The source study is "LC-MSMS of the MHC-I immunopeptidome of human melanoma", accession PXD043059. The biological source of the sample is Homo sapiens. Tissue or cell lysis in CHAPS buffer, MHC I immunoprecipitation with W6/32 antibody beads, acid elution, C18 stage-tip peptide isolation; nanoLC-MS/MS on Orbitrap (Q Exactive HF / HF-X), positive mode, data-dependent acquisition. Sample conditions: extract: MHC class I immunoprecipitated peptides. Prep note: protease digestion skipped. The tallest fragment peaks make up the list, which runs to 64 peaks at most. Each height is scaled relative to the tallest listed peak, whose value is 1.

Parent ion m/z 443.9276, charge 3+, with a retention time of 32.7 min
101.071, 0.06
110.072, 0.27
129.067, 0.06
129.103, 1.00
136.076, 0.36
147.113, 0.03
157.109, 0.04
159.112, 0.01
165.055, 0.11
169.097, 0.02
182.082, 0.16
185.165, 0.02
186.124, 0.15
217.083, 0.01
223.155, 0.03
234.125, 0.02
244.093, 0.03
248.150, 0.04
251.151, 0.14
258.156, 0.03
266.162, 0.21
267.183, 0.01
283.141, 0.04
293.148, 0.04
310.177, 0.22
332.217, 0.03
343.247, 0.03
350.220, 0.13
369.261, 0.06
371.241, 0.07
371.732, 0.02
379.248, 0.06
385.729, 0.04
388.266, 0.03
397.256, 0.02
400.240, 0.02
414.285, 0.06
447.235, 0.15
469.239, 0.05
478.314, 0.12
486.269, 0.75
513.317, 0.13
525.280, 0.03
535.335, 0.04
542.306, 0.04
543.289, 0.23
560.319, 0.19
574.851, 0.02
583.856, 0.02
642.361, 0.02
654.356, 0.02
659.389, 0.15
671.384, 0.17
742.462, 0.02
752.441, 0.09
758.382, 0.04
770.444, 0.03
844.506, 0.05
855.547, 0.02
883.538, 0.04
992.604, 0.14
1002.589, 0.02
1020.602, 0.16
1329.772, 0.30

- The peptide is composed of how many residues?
  The peptide is 11 residues long.

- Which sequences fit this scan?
  1. RTIDGKVLHKY, probability 99%

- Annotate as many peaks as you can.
  110.072 (immonium H); 136.076 (immonium Y); 182.082 (y1); 186.124 (b3(2+)); 223.155 (internal-LH-28); 251.151 (internal-LH); 258.156 (b2); 266.162 (internal-HK); 293.148 (y2-17); 310.177 (y2); 343.247 (a3); 350.220 (internal-VLH); 371.241 (b3); 379.248 (internal-LHK); 385.729 (b7(2+)); 447.235 (y3); 469.239 (b4-17); 478.314 (internal-KVLH); 486.269 (b4); 525.280 (b5-18); 542.306 (y4-18); 543.289 (b5); 560.319 (y4); 574.851 (b10(2+)); 642.361 (y5-17); 654.356 (b6-17); 659.389 (y5); 671.384 (b6); 752.441 (b7-18); 844.506 (y7); 855.547 (a8); 883.538 (b8); 992.604 (a9); 1002.589 (b9-18); 1020.602 (b9); 1329.772 (precursor)

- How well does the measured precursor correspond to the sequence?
  The deviation from the calculated m/z of 443.9261 is +3.4 ppm.

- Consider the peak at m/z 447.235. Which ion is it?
  The peak at m/z 447.235 belongs to y3, i.e. the last 3 residues (HKY), charge 1+.

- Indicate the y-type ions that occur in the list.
  y1, y2, y3, y4, y5 and y7.

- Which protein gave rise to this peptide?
  WD repeat-containing protein 17 (WDR17, Q8IZU2), residues 508 to 518.